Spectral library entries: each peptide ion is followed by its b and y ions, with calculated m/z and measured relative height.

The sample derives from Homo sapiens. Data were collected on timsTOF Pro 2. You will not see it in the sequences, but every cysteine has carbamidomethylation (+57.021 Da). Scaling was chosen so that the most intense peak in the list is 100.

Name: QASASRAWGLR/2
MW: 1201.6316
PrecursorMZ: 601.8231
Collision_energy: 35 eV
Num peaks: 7
531.304 57 y4
601.305 100 b6
602.341 78 y5
672.342 23 b7
845.474 54 y7
1003.543 73 y9
1074.580 72 y10

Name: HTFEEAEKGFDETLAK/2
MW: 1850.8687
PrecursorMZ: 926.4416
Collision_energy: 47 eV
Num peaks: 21
239.114 10 b2
331.234 53 y3
432.282 89 y4
561.324 63 y5
644.267 77 b5
676.351 50 y6
715.305 40 b6
823.420 89 y7
844.347 89 b7
880.441 100 y8
972.442 88 b8
1008.536 39 y9
1029.464 78 b9
1137.579 53 y10
1176.532 47 b10
1208.616 29 y11
1291.559 69 b11
1337.658 81 y12
1420.602 43 b12
1466.701 37 y13
1613.769 89 y14

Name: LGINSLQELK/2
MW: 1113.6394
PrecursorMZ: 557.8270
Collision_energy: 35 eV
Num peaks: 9
485.272 37 b5
517.298 52 y4
630.382 55 y5
717.414 55 y6
726.414 46 b7
831.457 52 y7
855.457 58 b8
944.541 45 y8
1001.563 100 y9

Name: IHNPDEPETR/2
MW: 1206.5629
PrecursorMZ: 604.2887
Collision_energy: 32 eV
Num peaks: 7
251.150 44 b2
365.193 18 b3
631.305 24 y5
706.315 21 b6
843.384 40 y7
932.411 43 b8
957.427 100 y8

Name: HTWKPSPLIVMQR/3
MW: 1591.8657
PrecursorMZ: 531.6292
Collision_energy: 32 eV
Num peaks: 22
239.114 30 b2
425.193 13 b3
428.757 44 y7(2+)
434.218 39 y3
472.273 55 y8(2+)
474.259 31 b8(2+)
533.286 100 y4
553.288 39 b4
580.335 34 b10(2+)
584.847 42 y10(2+)
646.370 52 y5
650.341 38 b5
728.411 35 y12(2+)
737.373 19 b6
759.455 51 y6
834.426 65 b7
856.507 25 y7
943.539 33 y8
947.510 26 b8
1040.592 27 y9
1060.594 4 b9
1290.703 5 b11

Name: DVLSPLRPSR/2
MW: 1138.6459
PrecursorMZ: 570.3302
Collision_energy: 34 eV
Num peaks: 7
359.204 69 y3
515.305 100 y4
725.442 43 y6
781.457 55 b7
812.474 71 y7
925.558 61 y8
965.541 32 b9

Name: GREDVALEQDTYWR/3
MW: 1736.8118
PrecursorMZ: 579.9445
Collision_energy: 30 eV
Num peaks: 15
361.198 42 y2
458.199 28 b4
524.262 57 y3
557.262 30 b10(2+)
557.268 38 b5
625.309 19 y4
628.305 40 b6
740.336 100 y5
741.389 87 b7
868.395 40 y6
870.432 41 b8
997.437 46 y7
998.490 32 b9
1110.521 19 y8
1113.517 33 b10

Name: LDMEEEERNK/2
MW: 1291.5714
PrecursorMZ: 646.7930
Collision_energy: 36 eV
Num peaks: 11
229.118 42 b2
417.257 50 y3
489.201 29 b4
546.299 31 y4
618.244 38 b5
675.342 70 y5
804.385 69 y6
933.427 100 y7
1032.430 6 b8
1064.468 13 y8
1179.495 31 y9

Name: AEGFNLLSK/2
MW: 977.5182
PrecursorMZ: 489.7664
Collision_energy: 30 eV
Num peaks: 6
347.229 66 y3
460.313 57 y4
574.356 100 y5
721.424 46 y6
778.446 100 y7
907.488 53 y8